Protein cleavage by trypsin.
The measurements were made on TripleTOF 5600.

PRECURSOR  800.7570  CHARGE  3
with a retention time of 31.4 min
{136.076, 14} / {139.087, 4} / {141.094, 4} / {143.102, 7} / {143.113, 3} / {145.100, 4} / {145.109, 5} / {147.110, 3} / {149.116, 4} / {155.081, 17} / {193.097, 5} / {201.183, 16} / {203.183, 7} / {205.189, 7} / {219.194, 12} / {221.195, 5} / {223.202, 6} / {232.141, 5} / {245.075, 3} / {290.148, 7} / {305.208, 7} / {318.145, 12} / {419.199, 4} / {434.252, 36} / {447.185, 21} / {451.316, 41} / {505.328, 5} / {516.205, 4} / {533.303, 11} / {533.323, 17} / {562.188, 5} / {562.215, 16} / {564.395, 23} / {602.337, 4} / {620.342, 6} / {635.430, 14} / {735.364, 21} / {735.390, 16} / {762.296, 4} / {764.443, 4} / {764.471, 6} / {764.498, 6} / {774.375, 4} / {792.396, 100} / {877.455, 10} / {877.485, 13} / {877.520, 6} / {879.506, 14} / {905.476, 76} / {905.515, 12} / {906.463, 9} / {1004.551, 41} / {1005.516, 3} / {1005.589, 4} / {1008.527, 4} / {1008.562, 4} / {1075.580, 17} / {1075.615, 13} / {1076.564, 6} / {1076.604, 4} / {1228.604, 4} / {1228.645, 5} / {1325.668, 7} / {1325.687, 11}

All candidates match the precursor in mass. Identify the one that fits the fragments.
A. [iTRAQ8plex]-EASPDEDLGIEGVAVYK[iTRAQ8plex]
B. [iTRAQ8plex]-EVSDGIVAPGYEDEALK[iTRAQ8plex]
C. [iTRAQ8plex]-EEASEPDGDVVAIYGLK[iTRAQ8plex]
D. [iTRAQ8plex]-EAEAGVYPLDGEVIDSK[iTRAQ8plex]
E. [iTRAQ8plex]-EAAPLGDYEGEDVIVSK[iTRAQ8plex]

B: [iTRAQ8plex]-EVSDGIVAPGYEDEALK[iTRAQ8plex]. Compare the matched b and y ions: 2 for A, 15 for B, 3 for C, 2 for D and 2 for E.

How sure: 0.99
Fragment assignments: 136.076 = imm. Y; 155.081 = PG internal; 245.075 = ED internal; 318.145 = PGY internal; 434.252 = b1; 447.185 = PGYE internal; 451.316 = y1; 505.328 = a2; 533.323 = b2; 562.215 = PGYED internal; 564.395 = y2; 602.337 = b3-H2O; 620.342 = b3; 635.430 = y3; 735.390 = b4; 764.471 = y4; 774.375 = b5-H2O; 792.396 = b5; 877.485 = a6; 879.506 = y5; 905.476 = b6; 1004.551 = b7; 1008.562 = y6; 1075.580 = b8; 1228.645 = y8; 1325.687 = y9